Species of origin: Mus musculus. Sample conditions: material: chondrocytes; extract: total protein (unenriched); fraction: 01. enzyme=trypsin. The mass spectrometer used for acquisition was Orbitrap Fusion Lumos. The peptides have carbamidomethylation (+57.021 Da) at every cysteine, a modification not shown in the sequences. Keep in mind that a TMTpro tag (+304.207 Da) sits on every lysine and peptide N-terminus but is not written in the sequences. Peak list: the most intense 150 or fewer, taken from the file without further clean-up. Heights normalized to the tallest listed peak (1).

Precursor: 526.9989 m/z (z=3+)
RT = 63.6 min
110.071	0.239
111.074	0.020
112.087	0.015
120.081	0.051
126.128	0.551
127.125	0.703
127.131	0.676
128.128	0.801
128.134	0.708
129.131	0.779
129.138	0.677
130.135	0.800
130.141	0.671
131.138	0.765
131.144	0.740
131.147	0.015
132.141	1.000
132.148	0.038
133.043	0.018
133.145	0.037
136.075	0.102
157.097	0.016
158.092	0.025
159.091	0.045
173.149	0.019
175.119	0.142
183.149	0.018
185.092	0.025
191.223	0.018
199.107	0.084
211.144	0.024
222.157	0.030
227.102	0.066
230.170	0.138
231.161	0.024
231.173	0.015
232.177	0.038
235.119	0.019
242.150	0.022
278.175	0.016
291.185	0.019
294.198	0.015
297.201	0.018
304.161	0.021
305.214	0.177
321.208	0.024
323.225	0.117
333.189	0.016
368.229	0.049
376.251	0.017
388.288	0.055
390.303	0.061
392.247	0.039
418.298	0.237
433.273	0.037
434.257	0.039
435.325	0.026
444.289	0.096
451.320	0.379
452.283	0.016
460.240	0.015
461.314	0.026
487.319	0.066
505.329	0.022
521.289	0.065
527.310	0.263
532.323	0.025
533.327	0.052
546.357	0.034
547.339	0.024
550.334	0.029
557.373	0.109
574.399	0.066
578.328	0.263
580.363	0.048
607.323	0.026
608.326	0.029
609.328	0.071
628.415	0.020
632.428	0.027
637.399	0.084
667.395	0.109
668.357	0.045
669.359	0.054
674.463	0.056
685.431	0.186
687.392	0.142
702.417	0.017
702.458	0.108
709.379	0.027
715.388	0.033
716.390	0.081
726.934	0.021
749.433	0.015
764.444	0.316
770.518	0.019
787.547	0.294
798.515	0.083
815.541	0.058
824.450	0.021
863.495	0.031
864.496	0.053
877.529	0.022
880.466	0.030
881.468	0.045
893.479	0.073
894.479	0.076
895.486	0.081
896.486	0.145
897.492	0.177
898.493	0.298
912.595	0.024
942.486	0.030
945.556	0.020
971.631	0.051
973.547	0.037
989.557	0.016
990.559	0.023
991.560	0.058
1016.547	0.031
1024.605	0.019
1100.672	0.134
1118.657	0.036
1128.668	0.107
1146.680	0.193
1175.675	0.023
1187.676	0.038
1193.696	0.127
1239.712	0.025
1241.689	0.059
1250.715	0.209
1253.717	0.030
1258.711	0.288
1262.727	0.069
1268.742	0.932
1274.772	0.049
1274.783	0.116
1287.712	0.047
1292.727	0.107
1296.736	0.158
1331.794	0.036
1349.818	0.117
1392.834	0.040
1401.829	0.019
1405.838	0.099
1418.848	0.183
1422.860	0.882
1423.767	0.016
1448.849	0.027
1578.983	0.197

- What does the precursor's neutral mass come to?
  With 1.00728 as the proton mass, (m/z − 1.00728) × 3 = 1577.975 Da.

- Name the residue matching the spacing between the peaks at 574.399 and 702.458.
  The gap equals 128.059 and corresponds to glutamine (Q), which has a residue mass of 128.059.

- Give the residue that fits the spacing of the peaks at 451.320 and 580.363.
  The separation is 129.043, consistent with glutamate (E) at residue mass 129.043.

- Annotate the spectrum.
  {"132.14": "reporter", "128.13": "reporter", "130.14": "reporter", "129.13": "reporter", "131.14": "reporter", "131.14": "reporter", "128.13": "reporter", "127.13": "reporter", "129.14": "reporter", "127.13": "reporter", "130.14": "reporter", "126.13": "reporter", "451.32": "y1", "764.44": "y4", "787.55": "a4", "1578.98": "p", "685.43": "b3-NH3", "305.21": "intact tag", "1100.67": "y7-H2O", "557.37": "b2-NH3", "667.40": "y3", "702.46": "b3", "1128.67": "b7", "798.52": "b4-NH3", "574.40": "b2", "815.54": "b4", "674.46": "a3", "580.36": "y2", "132.15": "reporter", "133.15": "reporter", "461.31": "b1", "231.16": "b1++", "912.60": "b5", "877.53": "y5", "112.09": "imm R-NH3", "131.15": "reporter"}

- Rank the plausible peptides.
  RIQLPSEK (99%)

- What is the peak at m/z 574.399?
  The peak at m/z 574.399 comes from b2, that is, the first 2 residues (RI), charge 1+.

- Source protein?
  Gamma-aminobutyric acid receptor-associated protein-like 2 (Gabarapl2, P60521), residues 67 to 74.

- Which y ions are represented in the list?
  y1, y2, y3, y4 and y5.